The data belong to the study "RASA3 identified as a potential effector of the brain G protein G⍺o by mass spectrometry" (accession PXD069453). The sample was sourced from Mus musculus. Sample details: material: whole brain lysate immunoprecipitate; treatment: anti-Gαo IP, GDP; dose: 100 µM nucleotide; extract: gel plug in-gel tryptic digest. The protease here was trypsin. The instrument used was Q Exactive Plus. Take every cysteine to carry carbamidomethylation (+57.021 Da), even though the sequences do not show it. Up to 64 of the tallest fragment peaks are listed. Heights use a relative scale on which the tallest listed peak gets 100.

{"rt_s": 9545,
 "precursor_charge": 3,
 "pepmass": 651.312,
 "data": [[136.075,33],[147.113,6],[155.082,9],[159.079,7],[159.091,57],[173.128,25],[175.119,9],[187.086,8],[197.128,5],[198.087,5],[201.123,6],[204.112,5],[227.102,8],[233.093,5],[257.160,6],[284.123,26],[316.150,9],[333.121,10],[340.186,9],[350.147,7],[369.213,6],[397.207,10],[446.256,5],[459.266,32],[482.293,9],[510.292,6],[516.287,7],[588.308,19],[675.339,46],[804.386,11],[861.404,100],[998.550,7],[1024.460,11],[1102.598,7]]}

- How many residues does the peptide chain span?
  Number of residues: 17.

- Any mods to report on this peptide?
  Yes. To be listed: oxidation on M7.

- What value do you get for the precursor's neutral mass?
  1950.914 Da. Working: subtract the proton mass 1.00728 from the m/z, then multiply by 3.

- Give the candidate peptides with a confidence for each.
  1) GPELLTM[+15.9949]WFGESEANVR [99%]

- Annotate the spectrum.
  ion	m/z
y8+	861.40
imm W	159.09
y6+	675.34
y4+	459.27
b3+	284.12
y5+	588.31
y7+	804.39
b4+	397.21
PEL internal	340.19
b2+	155.08
a5+	482.29
y1+	175.12
PE internal	227.10
a4+	369.21
y2-NH3+	257.16
b5+	510.29

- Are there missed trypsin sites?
  None were missed.

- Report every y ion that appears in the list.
  y1, y4, y5, y6, y7 and y8.

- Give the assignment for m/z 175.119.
  m/z 175.119, ion y1+, the last residue (R), charge 1+.